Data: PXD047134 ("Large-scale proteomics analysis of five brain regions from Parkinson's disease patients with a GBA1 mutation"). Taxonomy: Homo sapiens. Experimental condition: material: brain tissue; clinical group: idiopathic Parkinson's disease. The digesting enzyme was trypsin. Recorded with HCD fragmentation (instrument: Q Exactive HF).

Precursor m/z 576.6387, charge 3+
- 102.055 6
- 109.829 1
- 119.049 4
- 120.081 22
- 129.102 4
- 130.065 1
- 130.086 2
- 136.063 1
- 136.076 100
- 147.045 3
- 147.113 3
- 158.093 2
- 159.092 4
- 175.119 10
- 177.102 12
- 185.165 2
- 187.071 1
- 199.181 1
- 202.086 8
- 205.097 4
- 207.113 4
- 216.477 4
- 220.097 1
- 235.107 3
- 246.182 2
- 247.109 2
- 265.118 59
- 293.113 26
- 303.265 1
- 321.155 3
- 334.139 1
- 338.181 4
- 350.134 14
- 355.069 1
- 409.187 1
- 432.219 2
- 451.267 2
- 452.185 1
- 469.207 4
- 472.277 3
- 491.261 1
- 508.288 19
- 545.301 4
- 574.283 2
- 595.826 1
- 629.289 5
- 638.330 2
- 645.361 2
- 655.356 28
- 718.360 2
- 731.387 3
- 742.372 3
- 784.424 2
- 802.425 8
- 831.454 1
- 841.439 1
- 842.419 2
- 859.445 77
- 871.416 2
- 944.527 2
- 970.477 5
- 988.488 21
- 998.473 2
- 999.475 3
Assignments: 102.055 [immonium E]; 120.081 [immonium F]; 129.102 [y1-H2O]; 130.086 [y1-NH3]; 147.113 [y1]; 177.102 [a2]; 205.097 [b2]; 246.182 [y2]; 472.277 [y4]; 595.826 [y10++]; 645.361 [y11++]
Proposed peptide: GFSFVNSEFLKPEVK
Confidence: 70%
Also possible: something else, probability 30%
Neutral mass: 1726.894 Da